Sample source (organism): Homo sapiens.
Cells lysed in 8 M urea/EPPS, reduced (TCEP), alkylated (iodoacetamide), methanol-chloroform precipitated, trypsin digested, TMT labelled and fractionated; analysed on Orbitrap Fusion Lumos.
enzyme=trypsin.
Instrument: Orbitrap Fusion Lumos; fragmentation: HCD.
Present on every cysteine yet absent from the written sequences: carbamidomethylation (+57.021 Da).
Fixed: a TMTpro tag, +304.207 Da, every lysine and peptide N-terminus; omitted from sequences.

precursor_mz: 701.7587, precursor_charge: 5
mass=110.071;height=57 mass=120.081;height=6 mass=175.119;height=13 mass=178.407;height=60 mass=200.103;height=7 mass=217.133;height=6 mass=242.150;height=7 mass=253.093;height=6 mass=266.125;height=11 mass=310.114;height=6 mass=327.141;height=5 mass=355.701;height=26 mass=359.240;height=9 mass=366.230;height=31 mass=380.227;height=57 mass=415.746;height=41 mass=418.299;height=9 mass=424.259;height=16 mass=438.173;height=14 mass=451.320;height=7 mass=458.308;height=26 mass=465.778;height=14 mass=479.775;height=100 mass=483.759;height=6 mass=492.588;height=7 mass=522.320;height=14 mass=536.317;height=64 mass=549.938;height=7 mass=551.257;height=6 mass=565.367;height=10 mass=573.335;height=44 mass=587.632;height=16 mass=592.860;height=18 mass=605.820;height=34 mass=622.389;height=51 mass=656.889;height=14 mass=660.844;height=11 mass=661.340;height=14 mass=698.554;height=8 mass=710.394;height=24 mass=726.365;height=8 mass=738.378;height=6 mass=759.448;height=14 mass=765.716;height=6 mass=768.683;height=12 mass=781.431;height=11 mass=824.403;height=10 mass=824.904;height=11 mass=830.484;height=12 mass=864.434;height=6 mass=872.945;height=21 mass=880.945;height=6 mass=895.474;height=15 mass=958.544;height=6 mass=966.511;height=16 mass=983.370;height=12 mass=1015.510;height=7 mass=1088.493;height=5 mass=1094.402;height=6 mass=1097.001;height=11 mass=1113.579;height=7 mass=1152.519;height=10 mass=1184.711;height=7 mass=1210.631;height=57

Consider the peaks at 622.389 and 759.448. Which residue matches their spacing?
The two peaks differ by 137.059; this matches histidine (H), residue mass 137.059.

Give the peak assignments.
110.071 imm. H
120.081 imm. F
175.119 y1
200.103 internal AQ
242.150 internal QL
253.093 internal DH
266.125 internal HQ
310.114 internal GDH
355.701 y6^2+
359.240 y3
380.227 b4^2+
415.746 b5^2+
418.299 b1
438.173 internal GDHQ
458.308 y4
479.775 b6^2+
483.759 y9^2+
492.588 y13^3+
536.317 b7^2+
549.938 y15^3+
565.367 b2
573.335 y5
587.632 y16^3+
592.860 b8^2+
605.820 y11^2+
622.389 b3
656.889 b9^2+
660.844 y12-H2O^2+
661.340 y12-NH3^2+
710.394 y6
738.378 y13^2+
759.448 b4
765.716 b18^3+
781.431 y7
824.403 y15^2+
824.904 y15^2+ M+1
830.484 b5
864.434 b13-NH3^2+
872.945 b13^2+
880.945 y16^2+
895.474 y8
958.544 b6
966.511 y9
1015.510 b16^2+
1088.493 y20-NH3^2+
1097.001 y20^2+
1113.579 y10
1152.519 y21-NH3^2+
1184.711 b8
1210.631 y11

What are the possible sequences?
- LFGHAQLIQSDDDIGDHQPFANAHDVLAR: confident

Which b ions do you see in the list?
b1, b2, b3, b4, b5, b6, b7, b8, b9, b13, b16 and b18.

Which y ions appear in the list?
y1, y3, y4, y5, y6, y7, y8, y9, y10, y11, y13, y15, y16 and y20.

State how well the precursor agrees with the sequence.
Compared with the calculated m/z (701.7574), the error amounts to +1.8 ppm.